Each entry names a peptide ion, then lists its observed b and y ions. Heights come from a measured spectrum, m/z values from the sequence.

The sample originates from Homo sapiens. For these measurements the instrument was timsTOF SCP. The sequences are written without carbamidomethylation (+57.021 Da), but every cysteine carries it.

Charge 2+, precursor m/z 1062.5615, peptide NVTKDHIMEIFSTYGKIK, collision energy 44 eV
260.197 81.2 = y2
445.313 12.9 = y4
558.288 63.5 = b5
608.377 42.4 = y5
695.347 100.0 = b6
709.424 55.3 = y6
808.431 10.6 = b7
939.472 62.4 = b8
943.525 78.8 = y8

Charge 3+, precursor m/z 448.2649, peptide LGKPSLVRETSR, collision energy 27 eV
262.151 15.2 = y2
299.208 14.2 = b3
363.199 15.8 = y3
430.751 37.7 = y7^2
474.267 27.6 = y8^2
483.293 14.5 = b5
492.241 14.2 = y4
522.793 100.0 = y9^2
586.841 23.0 = y10^2
615.352 62.5 = y11^2
648.342 14.2 = y5
747.411 14.7 = y6
1044.580 5.4 = y9

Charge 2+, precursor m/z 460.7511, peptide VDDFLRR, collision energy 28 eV
215.103 84.1 = b2
331.220 84.1 = y2
444.304 76.8 = y3
477.198 65.2 = b4
706.399 79.7 = y5
746.383 55.1 = b6
821.426 100.0 = y6

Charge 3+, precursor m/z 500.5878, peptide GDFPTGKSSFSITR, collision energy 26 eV
320.124 37.6 = b3
389.251 100.0 = y3
399.211 87.2 = y7^2
463.259 61.5 = y8^2
476.283 62.4 = y4
491.769 70.1 = y9^2
542.293 76.1 = y10^2
590.820 62.4 = y11^2
623.351 52.1 = y5
710.383 19.7 = y6
790.373 19.7 = b8
797.415 41.9 = y7
877.405 34.2 = b9
925.510 31.6 = y8
982.532 16.2 = y9

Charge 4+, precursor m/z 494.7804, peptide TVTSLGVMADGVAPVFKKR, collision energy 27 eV
389.203 37.9 = b4
423.271 54.7 = y7^2
501.316 74.8 = y9^2
558.830 55.8 = y10^2
559.309 50.5 = b6
578.377 61.0 = y4
594.348 63.1 = y11^2
658.377 100.0 = b7
677.446 25.3 = y5
774.498 29.5 = y6
845.536 35.8 = y7
1116.652 37.9 = y10

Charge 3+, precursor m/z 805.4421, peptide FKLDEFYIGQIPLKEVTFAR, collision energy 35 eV
246.156 53.6 = y2
276.171 47.3 = b2
389.255 50.0 = b3
425.743 49.1 = y7^2
494.272 82.7 = y4
504.282 55.5 = b4
528.774 60.9 = b8^2
530.811 93.7 = y9^2
587.353 68.2 = y10^2
593.341 65.5 = y5
621.314 50.9 = b10^2
633.324 100.0 = b5
651.382 72.7 = y11^2
679.893 82.7 = y12^2
722.383 47.3 = y6
736.435 48.2 = y13^2
780.393 9.1 = b6
850.478 31.8 = y7
891.501 53.6 = y15^2
911.493 25.5 = b15^2
943.456 19.1 = b7
956.022 50.9 = y16^2
963.562 38.2 = y8
1013.536 48.2 = y17^2
1056.540 18.2 = b8
1060.615 62.7 = y9
1070.078 48.2 = y18^2
1241.620 10.0 = b10

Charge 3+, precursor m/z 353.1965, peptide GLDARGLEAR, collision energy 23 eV
246.156 40.4 = y2
375.199 40.9 = y3
386.725 63.2 = y7^2
444.238 53.9 = y8^2
488.283 27.0 = y4
500.780 24.4 = y9^2
513.278 10.9 = b5
545.304 100.0 = y5
570.299 27.0 = b6

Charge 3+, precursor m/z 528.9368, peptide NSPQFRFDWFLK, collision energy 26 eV
260.197 67.0 = y2
407.265 34.0 = y3
579.808 42.3 = y8^2
593.345 21.7 = y4
643.838 97.9 = y9^2
692.364 100.0 = y10^2
730.363 33.0 = b6
735.880 55.7 = y11^2

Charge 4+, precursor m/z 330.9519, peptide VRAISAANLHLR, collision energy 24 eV
256.177 100.0 = b2
288.203 68.0 = y2
327.214 89.7 = b3
425.262 82.0 = y3
538.346 39.7 = y4
652.389 15.4 = y5
723.426 52.6 = y6

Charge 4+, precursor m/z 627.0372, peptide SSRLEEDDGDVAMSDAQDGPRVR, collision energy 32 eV
274.187 22.8 = y2
292.685 69.4 = y5^2
331.172 44.0 = b3
350.198 27.4 = y6^2
351.674 24.4 = b6^2
409.188 24.4 = b7^2
414.228 25.4 = y7^2
430.288 3.9 = y3
444.257 24.4 = b4
449.746 39.4 = y8^2
466.701 22.5 = b8^2
495.212 6.8 = b9^2
507.260 35.5 = y9^2
550.776 81.4 = y10^2
552.726 34.2 = b10^2
573.299 38.1 = b5
584.363 55.7 = y5
616.296 63.5 = y11^2
651.815 100.0 = y12^2
701.349 17.9 = y13^2
702.342 23.8 = b6
758.862 26.7 = y14^2
787.373 26.0 = y15^2
817.369 12.1 = b7
827.448 17.3 = y7
932.396 26.4 = b8
989.417 11.4 = b9
1104.444 15.0 = b10

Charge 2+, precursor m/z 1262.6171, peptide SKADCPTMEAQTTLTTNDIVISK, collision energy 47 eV
216.134 100.0 = b2
347.229 93.2 = y3
402.198 98.6 = b4
446.297 32.9 = y4
559.381 15.1 = y5
760.329 89.1 = b7
788.451 30.1 = y7
891.370 84.9 = b8
1020.412 45.2 = b9